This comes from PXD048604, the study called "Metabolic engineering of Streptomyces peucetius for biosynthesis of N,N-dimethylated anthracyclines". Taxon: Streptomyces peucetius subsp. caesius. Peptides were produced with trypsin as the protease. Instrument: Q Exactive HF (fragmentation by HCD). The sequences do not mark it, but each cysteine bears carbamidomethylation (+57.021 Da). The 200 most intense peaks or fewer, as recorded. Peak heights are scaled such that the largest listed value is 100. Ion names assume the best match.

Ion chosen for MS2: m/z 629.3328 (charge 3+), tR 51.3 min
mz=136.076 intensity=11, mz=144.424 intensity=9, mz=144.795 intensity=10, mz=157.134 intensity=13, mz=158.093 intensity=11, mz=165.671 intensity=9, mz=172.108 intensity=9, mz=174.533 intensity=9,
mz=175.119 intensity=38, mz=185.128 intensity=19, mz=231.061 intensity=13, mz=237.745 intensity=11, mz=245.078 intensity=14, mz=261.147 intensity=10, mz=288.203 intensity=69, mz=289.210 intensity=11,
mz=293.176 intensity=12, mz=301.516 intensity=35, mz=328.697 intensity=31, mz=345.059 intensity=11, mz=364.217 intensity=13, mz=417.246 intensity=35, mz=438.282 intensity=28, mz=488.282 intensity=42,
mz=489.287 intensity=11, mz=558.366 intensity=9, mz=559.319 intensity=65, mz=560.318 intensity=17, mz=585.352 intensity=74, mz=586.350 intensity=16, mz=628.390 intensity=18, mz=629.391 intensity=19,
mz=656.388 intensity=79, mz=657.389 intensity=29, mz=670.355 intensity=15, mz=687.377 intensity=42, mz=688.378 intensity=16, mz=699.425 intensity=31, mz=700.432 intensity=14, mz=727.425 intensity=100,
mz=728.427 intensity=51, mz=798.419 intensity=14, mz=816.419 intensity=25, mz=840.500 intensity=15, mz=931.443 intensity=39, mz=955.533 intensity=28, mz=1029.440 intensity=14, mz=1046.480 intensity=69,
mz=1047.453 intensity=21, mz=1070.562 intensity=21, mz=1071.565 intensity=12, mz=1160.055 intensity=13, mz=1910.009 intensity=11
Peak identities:
- b7, 727.425
- b6, 656.388
- b5, 585.352
- y2, 288.203
- y9, 1046.480
- y5, 559.319
- b7 iso1, 728.427
- y6, 687.377
- y4, 488.282
- y8, 931.443
- y1, 175.119
- y3, 417.246
- a7, 699.425
- b6 2+, 328.697
- b6 iso1, 657.389
- b9, 955.533
- b4, 438.282
- y7, 816.419
- b10, 1070.562
- int. AL, 185.128
- a6, 628.390
- y5 iso1, 560.318
- b5 iso1, 586.350
- y6 iso1, 688.378
- y6-NH3, 670.355
- b8, 840.500
- y9-NH3, 1029.440
- a7 iso1, 700.432
- int. DE, 245.078
- int. DD, 231.061
- int. AL-CO, 157.134
- b7 2+, 364.217
- b10 iso1, 1071.565
- b5 2+, 293.176
- y4 iso1, 489.287
- y1-NH3, 158.093
- y2 iso1, 289.210
Call: RAPLFAALDDEQAAELR (99%)
Modifications: none; Elemental formula: C82H132N24O27; Calculated mass: 1884.9694 Da; Precursor error: +3.8 ppm; Explained intensity: 84%; From protein: Crp/Fnr family transcriptional regulator (OGH68_20050, A0ABY6I947); Location: 7-23; Taxon: Streptomyces peucetius; Neutral mass: 1884.977 Da